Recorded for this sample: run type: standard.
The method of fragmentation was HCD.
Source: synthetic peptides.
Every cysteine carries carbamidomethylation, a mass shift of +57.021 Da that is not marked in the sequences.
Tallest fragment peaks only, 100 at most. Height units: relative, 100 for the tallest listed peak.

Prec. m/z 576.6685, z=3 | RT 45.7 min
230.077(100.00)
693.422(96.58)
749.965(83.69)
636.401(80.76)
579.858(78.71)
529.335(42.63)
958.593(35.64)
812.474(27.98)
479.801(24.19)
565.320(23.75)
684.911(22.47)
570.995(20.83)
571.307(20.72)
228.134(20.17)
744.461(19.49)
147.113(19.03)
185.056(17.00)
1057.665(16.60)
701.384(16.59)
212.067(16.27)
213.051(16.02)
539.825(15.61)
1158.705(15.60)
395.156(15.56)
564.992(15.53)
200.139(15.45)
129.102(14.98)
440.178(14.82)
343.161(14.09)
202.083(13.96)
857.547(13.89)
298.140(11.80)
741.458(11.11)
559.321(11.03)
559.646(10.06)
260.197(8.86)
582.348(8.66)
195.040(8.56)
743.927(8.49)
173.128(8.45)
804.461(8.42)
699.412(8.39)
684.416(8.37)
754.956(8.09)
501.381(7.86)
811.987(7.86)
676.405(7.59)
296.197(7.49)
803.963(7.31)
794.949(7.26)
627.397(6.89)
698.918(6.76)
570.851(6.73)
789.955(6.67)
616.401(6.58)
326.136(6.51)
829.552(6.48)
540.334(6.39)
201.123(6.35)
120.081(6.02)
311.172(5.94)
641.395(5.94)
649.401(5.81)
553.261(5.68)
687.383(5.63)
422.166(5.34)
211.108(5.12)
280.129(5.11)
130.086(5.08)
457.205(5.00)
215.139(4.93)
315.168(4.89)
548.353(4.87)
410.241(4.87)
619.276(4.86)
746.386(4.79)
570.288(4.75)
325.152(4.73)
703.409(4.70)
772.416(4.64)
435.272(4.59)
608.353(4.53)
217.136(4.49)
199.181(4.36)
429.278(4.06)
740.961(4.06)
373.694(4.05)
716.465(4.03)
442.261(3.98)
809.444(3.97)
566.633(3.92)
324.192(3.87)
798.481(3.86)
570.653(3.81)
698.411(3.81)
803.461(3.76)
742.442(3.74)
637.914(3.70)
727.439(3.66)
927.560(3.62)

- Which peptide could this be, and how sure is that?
  DNLNLTVTLQDKLLK, 0.99

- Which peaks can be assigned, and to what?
  230.08 (b2); 693.42 (y12++); 749.97 (y13++); 636.40 (y11++); 579.86 (y10++); 529.34 (y9++); 958.59 (y8); 479.80 (y8++); 684.91 (y12-NH3++); 571.00 (prec-NH3+++); 228.13 (internal-NL); 744.46 (y6); 147.11 (y1); 1057.67 (y9); 212.07 (b2-H2O); 213.05 (b2-NH3); 1158.71 (y10); 200.14 (internal-NL-CO); 129.10 (y1-H2O); 440.18 (b4-NH3); 343.16 (b3); 202.08 (a2); 857.55 (y7); 741.46 (y13-NH3++); 260.20 (y2); 173.13 (internal-TV-CO); 684.42 (y12-H2O++); 501.38 (y4); 627.40 (y11-H2O++); 570.85 (y10-H2O++); 616.40 (y5); 326.14 (b3-NH3); 201.12 (internal-TV); 553.26 (b5-NH3); 130.09 (y1-NH3); 457.21 (b4); 215.14 (internal-LT); 315.17 (a3); 570.29 (b5); 325.15 (b3-H2O); 429.28 (y7++); 740.96 (y13-H2O++); 727.44 (y6-NH3)

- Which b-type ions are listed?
  b2, b3, b4 and b5.

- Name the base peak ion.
  The ion b2 accounts for m/z 230.077: the first 2 residues (DN), charge 1+.